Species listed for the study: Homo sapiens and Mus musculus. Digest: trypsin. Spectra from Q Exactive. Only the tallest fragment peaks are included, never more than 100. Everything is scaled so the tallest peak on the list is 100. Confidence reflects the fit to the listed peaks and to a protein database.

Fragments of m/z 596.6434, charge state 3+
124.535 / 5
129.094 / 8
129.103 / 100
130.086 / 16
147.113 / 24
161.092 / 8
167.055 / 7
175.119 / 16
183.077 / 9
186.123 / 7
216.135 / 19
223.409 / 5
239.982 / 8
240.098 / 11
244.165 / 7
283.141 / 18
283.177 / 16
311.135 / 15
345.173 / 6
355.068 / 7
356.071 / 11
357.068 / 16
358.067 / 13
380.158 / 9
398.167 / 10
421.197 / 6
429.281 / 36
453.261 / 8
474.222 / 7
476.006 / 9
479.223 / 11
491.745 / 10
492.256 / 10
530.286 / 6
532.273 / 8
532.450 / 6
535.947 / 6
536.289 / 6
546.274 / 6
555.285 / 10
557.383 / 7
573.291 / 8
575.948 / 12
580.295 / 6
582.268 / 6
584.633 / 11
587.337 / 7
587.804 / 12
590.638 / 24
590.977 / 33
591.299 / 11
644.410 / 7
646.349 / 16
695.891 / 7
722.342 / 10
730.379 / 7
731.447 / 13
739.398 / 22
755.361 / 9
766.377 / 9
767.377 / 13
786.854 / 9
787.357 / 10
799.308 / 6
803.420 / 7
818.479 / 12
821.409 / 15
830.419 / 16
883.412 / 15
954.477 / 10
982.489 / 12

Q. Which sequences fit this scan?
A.
#1 (pyro)-QAGASVKEESSSSKPGKK | 99%

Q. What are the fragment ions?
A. 129.103 = y1-H2O; 130.086 = y1-NH3; 147.113 = y1; 183.077 = b2; 186.123 = int. GK; 216.135 = int. SK; 240.098 = b3; 283.141 = a4; 283.177 = int. KPG; 311.135 = b4; 380.158 = b5-H2O; 398.167 = b5; 429.281 = y4; 453.261 = y9^2; 474.222 = int. KEES; 479.223 = b6-H2O; 557.383 = y5; 573.291 = y11-H2O^2; 590.638 = p-H2O^3; 590.977 = p-NH3^3; 644.410 = y6; 646.349 = y12^2; 695.891 = y13^2; 731.447 = y7; 739.398 = y14^2; 803.420 = y16^2; 818.479 = y8; 821.409 = b17^2; 883.412 = b9

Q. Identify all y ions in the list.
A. y1, y4, y5, y6, y7, y8, y9, y12, y13, y14 and y16.

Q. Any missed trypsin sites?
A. 2, located after K7 and K17.

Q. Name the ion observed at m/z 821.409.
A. The annotation at m/z 821.409 is b17^2, which stands for the first 17 residues (QAGASVKEESSSSKPGK), charge 2+.